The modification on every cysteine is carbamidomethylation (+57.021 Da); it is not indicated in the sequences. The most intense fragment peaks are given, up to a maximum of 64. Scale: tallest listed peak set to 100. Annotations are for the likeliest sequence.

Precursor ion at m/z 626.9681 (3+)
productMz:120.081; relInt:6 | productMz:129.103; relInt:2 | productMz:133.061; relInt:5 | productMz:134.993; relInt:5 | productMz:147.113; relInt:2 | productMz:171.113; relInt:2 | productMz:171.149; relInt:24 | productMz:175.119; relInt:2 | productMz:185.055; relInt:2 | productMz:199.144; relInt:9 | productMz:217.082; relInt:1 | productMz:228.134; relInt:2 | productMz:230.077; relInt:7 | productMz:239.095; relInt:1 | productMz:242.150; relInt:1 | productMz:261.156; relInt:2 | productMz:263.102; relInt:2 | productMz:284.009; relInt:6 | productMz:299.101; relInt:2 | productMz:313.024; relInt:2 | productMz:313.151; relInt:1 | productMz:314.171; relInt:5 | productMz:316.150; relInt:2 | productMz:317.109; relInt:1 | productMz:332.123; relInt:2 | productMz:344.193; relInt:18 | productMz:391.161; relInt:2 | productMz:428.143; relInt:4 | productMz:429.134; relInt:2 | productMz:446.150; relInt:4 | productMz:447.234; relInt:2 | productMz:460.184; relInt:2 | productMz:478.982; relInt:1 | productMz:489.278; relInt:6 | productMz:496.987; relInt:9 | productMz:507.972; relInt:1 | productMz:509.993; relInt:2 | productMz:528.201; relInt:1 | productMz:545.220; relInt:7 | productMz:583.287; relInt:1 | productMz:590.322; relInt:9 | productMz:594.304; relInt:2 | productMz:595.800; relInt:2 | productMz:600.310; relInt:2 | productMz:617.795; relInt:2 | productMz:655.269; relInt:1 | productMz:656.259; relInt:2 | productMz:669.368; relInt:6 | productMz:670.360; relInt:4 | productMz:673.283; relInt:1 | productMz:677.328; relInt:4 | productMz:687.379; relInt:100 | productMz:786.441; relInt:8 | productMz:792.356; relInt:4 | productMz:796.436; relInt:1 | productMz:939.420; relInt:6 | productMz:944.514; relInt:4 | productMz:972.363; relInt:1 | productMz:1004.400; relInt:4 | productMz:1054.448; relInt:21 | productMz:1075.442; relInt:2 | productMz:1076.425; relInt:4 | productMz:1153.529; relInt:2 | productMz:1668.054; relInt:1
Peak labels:
ion	m/z
y1	175.119
y4	489.278
y5	590.322
y6	687.379
y6 2+	344.193
y7	786.441
y9	944.514
b2	230.077
b3	317.109
b4	446.150
b5	545.220
b6	673.283
y6-H2O	669.368
b3-H2O	299.101
b4-H2O	428.143
b6-H2O	655.269
b6-NH3	656.259
b9-H2O	1004.400
b10-H2O	1075.442
b10-NH3	1076.425
internal-AV	171.113
internal-SE	217.082
internal-VQ	228.134
internal-FN(+0.98)	263.102
internal-PTN	313.151
internal-SEV	316.150
internal-QFN(+0.98)	391.161
immonium F	120.081
Rank 1: DNSEVQFN(+0.98)SAVPTNLSR
Confidence in the match: 0.98
PTMs: deamidation on N8
Chemical formula: C78H123N23O31
Error: +3.7 ppm
Explained intensity: 60%
Neutral mass: 1877.882 Da

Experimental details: This sample is of Homo sapiens origin. The protease here was trypsin. Fragmentation method: HCD.